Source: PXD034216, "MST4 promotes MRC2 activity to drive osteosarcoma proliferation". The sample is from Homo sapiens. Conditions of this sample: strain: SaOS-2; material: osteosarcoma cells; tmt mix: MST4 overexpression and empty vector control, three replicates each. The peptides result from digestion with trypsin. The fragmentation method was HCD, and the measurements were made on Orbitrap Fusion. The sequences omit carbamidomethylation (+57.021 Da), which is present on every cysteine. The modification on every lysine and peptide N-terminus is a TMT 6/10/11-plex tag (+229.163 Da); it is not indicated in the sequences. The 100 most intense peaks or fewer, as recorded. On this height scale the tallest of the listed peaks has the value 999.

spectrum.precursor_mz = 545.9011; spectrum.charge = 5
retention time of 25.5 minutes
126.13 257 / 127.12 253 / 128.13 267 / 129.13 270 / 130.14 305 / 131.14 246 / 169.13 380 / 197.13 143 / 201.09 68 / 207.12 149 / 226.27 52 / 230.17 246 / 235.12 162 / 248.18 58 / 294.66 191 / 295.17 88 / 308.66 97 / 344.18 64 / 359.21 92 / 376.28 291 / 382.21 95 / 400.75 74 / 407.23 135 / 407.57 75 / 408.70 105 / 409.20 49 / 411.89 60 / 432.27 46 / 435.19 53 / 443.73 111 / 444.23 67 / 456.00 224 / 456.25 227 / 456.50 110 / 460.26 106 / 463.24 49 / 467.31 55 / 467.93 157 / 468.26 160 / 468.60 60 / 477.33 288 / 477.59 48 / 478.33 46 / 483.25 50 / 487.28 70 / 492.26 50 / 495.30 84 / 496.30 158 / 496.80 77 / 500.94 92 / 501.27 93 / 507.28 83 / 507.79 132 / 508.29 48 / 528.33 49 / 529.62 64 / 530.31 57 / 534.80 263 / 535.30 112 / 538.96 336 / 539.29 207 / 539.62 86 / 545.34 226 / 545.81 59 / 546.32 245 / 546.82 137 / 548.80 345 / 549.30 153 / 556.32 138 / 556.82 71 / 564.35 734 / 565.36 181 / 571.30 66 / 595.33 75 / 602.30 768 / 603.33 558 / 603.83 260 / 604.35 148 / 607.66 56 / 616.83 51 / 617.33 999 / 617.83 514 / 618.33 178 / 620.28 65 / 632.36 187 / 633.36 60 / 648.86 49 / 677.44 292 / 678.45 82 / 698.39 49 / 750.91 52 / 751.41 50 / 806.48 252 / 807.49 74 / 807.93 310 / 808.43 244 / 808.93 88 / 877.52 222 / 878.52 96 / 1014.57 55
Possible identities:
  EQDQRPLHPVANPHAEISTK [0.99]
Modified residues: only the fixed ones; Error: -0.8 ppm; Explained intensity: 68%; Backbone bonds with an ion: 18 of 19; From protein: Cell growth-regulating nucleolar protein (LYAR, Q9NX58); Protein positions: 149-168; Species: Homo sapiens; Measured neutral mass: 2724.469 Da; Order taken from the database: Q4-R5
Interpreted peaks:
126.13  reporter
127.12  reporter
128.13  reporter
129.13  reporter
130.14  reporter
131.14  reporter
169.13  internal PV-CO
197.13  internal PV
201.09  internal AE
207.12  internal HP-CO
230.17  cleaved tag
235.12  internal HP
359.21  b1
376.28  y1
382.21  internal PVAN
411.89  b8(3+)
443.73  b5(2+)
444.23  b5(2+) iso1
477.33  y2
478.33  y2 iso1
483.25  b6-H2O(2+)
487.28  b2
492.26  b6(2+)
495.30  internal QRPL
500.94  b11(3+)
501.27  b11(3+) iso1
507.79  y7(2+)
508.29  y7(2+) iso1
538.96  b12(3+)
539.29  b12(3+) iso1
539.62  b12(3+) iso2
548.80  b7(2+)
549.30  b7(2+) iso1
556.32  y8(2+)
556.82  y8(2+) iso1
564.35  y3
565.36  y3 iso1
571.30  b13(3+)
602.30  b3
617.33  b8(2+)
617.83  b8(2+) iso1
618.33  b8(2+) iso2
648.86  y10(2+)
677.44  y4
678.45  y4 iso1
698.39  y11(2+)
750.91  b11(2+)
751.41  b11(2+) iso1
806.48  y5
807.49  y5 iso1
807.93  b12(2+)
808.43  b12(2+) iso1
808.93  b12(2+) iso2
877.52  y6
878.52  y6 iso1
1014.57  y7